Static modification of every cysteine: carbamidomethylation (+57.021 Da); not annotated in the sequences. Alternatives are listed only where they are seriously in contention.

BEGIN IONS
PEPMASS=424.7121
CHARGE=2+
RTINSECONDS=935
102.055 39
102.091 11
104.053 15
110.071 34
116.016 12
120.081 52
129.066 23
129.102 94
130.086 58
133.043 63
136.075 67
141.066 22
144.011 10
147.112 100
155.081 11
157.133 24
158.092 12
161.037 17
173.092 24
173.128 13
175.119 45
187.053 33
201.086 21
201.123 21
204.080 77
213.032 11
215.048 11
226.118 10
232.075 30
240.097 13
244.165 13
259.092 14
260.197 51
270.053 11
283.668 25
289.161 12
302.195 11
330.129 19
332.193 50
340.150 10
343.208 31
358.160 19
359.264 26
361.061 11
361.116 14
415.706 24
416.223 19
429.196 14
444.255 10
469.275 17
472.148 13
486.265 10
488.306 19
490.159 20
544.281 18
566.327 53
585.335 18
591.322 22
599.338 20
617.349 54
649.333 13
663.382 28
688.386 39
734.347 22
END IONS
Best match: CAEEVLK (firm, 99%)
Modifications: only the fixed ones | Chemical formula: C35H61N9O13S | Monoisotopic mass: 847.4110 Da | Matched intensity: 47% | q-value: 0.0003 | Neutral mass: 847.410 Da
Ion assignments:
- imm E, 102.055
- y_1-H2O, 129.102
- y_1-NH3, 130.086
- a_1, 133.043
- y_1, 147.112
- a_2, 204.080
- b_2, 232.075
- y_2, 260.197
- internal AEE, 330.129
- internal EEV-H2O, 340.150
- internal EEV, 358.160
- y_3, 359.264
- b_3, 361.116
- precursor-H2O++, 415.706
- internal AEEV, 429.196
- b_4-H2O, 472.148
- y_4, 488.306
- b_4, 490.159
- y_5-H2O, 599.338
- y_5, 617.349
- y_6, 688.386

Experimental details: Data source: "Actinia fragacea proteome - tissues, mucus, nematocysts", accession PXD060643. The sample analysed here came from Actinia fragacea. The sample: extract: SDT buffer protein extract, trypsin digest. The protease here was trypsin. Instrument for these spectra: Q Exactive HF.